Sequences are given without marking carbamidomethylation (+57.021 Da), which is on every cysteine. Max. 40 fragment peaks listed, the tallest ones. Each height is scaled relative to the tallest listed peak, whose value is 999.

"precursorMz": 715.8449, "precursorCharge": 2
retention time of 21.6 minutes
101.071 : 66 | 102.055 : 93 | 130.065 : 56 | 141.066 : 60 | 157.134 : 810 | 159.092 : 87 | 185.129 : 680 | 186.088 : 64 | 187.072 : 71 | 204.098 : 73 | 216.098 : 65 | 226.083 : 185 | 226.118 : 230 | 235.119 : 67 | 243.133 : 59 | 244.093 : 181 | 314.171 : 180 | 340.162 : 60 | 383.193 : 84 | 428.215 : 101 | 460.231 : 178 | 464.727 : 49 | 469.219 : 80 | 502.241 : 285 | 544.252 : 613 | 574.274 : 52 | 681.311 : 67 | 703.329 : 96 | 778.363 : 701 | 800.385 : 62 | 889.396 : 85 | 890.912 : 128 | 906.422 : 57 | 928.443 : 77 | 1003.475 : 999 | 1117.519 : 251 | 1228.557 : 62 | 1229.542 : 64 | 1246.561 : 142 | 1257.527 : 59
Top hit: ALENPQPHPGWQG, high
Chemical formula: C64H91N19O19
Calculated monoisotopic mass: 1429.6739 Da
Mass error: +1.0 ppm
Species: Homo sapiens
Peak assignments:
204.098,y2+
544.252,y5+
681.311,y6+
778.363,y7+
906.422,y8+
1003.475,y9+
502.241,y9++
1117.519,y10+
1246.561,y11+
185.129,b2+
314.171,b3+
428.215,b4+
186.088,y2-H2O+
187.072,y2-NH3+
889.396,y8-NH3+
1228.557,y11-H2O+
1229.542,y11-NH3+
157.134,a2+
216.098,internal EN-CO
226.083,internal EN-H2O
226.118,internal PQ
235.119,internal PH
243.133,internal LE
244.093,internal EN
340.162,internal NPQ
460.231,internal PQPH
469.219,internal PGWQ
703.329,internal PHPGWQ
101.071,immonium Q
102.055,immonium E
159.092,immonium W

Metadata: Sample organism: Homo sapiens. Fragment ions were generated by HCD.